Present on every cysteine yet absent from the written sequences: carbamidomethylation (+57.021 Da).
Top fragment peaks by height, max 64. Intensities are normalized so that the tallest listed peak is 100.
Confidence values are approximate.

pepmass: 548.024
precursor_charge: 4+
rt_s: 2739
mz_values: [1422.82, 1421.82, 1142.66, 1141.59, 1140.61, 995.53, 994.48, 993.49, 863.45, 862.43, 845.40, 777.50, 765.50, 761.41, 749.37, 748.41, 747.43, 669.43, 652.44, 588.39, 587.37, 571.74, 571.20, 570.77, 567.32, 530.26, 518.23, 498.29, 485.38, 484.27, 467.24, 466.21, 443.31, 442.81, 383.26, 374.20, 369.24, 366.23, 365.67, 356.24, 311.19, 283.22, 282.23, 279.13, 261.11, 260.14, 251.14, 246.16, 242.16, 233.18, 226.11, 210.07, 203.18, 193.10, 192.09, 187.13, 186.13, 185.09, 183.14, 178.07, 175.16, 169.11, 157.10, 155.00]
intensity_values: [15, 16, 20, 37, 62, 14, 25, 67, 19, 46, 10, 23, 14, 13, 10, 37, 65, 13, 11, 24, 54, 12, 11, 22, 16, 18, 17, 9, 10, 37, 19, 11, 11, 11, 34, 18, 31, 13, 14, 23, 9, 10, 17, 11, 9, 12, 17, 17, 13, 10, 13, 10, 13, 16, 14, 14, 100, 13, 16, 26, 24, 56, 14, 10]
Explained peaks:
y1 +R 175.16
y2 +A 246.16
y3 +H 383.26
y4 +F 530.26
y5 +G 587.37
y6 +C 747.43
y6++ 374.20
y7 +D 862.43
y8 +M 993.49
y9 +F 1140.61
y9++ 570.77
y12 +PAI 1421.82
y3-NH3 366.23
y7-NH3 845.40
b2 or y1-H2O 157.10
y3++ or b4++ 192.09
y5 M+1 588.39
y6 M+1 748.41
y7 M+1 863.45
y8 M+1 994.48
y9 M+1 1141.59
y12 M+1 1422.82
Best hit: VGKPGSNKPAIFMDCGFHAR [0.99]
Modified residues: only the fixed ones | Chemical formula: C96H149N29O26S2 | Theoretical neutral mass: 2188.0670 Da

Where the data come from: Enzyme: trypsin. Fragmentation mode: HCD. Low-resolution MS/MS; allow 0.5 m/z on fragment masses.